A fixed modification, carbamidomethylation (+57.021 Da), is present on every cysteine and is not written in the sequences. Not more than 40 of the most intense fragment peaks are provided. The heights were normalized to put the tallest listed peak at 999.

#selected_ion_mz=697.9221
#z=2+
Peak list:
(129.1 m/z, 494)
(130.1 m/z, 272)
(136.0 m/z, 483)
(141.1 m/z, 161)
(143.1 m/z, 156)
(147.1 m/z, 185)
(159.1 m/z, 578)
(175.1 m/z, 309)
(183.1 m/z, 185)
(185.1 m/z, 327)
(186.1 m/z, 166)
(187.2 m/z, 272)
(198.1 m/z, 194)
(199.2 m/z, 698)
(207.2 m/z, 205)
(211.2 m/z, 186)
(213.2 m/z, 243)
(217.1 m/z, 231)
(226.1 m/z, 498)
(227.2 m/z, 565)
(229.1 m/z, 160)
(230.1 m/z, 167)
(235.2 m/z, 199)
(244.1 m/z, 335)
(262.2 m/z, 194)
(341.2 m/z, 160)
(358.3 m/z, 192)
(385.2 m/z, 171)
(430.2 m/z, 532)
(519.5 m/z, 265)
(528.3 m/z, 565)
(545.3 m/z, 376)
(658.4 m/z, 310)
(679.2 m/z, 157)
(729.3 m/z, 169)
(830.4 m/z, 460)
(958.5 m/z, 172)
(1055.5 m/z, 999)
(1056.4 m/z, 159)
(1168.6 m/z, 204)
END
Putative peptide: IILPQTALN[Deamidated]ALAR (confidence 99%)
Modifications: deamidation on N9 | Molecular formula: C63H111N17O18 | Mass error: +0.2 ppm | Explained intensity: 49% | Cleavages seen: 9 of 12 | Residues the ladder does not order: A10-A12
Interpreted peaks:
175.1,y1
199.2,a2
227.2,b2
229.1,y2-NH3
341.2,y3-H2O
430.2,y4
519.5,y10-H2O^2
528.3,y10^2
545.3,y5
658.4,y6
729.3,y7
830.4,y8
958.5,y9
1055.5,y10
1056.4,y10+i
1168.6,y11

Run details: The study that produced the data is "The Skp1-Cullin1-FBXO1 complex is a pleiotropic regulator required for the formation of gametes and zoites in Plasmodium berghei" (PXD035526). The material is from Plasmodium berghei anka. Formaldehyde-fixed parasites lysed in RIPA, anti-HA magnetic bead immunoprecipitation, on-bead urea reduction/alkylation and trypsin digestion, C18 desalting; nanoLC-ESI-MS/MS DDA on Q Exactive Plus or Orbitrap Fusion Lumos, 90 min C18 gradient. Experimental condition: strain: ANKA; extract: anti-HA co-immunoprecipitation. Expect fragment mass errors of up to 0.5 m/z.